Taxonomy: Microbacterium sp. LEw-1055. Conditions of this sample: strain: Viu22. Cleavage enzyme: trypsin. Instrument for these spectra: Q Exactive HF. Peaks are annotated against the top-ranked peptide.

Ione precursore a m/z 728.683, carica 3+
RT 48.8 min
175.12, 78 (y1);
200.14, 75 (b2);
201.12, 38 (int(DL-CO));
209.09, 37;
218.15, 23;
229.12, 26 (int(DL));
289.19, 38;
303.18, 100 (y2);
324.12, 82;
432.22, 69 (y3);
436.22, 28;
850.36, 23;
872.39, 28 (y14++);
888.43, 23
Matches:
  AKQLGYDNFDRDLTDEQR | 0.90
Modified residues: none; Monoisotopic mass: 2183.0243 Da; Share of listed intensity explained: 62%; Bonds covered: 5 of 17; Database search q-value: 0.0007; Observed mass: 2183.027 Da